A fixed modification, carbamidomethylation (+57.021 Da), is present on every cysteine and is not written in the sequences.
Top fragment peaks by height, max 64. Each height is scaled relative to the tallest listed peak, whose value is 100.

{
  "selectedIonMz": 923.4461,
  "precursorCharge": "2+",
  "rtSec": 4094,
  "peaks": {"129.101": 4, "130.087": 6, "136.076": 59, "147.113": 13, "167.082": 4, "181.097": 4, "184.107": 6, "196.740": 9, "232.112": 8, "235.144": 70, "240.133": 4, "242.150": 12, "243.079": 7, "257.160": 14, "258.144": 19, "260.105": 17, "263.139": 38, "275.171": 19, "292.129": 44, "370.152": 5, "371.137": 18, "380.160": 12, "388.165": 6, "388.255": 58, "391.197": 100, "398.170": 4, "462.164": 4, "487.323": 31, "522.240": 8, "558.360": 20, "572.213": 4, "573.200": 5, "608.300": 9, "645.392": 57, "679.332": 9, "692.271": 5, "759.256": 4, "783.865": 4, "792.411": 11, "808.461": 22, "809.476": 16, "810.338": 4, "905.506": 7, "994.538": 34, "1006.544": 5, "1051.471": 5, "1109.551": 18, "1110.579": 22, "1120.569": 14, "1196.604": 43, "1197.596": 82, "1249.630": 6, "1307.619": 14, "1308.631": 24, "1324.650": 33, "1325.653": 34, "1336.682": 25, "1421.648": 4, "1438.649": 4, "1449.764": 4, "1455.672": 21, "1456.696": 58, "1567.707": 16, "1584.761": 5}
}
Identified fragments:
147.113,y1 +K
275.171,y2 +Q
388.255,y3 +L
487.323,y4 +V
558.360,y5 +A
645.392,y6 +S
808.461,y7 +Y
994.538,y8 +W
1109.551,y9 +D
1196.604,y10 +S
1324.650,y11 +Q
263.139,b2 +VY
391.197,b3 +Q
522.240,b4 +M
129.101,y1-H2O
130.087,y1-NH3
257.160,y2-H2O
258.144,y2-NH3
1307.619,y11-NH3
1438.649,y12-NH3
783.865,y13-NH3 2+
235.144,a2
232.112,int(QM-CO)
242.150,int(LQ)
260.105,int(QM)
292.129,int(YQ)
388.165,int(QMQ)
462.164,int(MQSD)
136.076,imm. Y
1325.653,y11 iso1
ID: VYQMQSDWYSAVLQK (confidence 0.99)
Modifications: none | Chemical formula: C84H124N20O25S | Intensity explained: 65% | Backbone bonds with an ion: 13 of 14 | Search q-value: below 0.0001 | Protein's organism: Sordaria macrospora | Observed mass: 1844.878 Da | Residues whose order the peaks leave open: V1-Y2

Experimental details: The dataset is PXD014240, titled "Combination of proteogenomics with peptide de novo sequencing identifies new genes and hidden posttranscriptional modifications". The material is from Sordaria macrospora. enzyme=trypsin.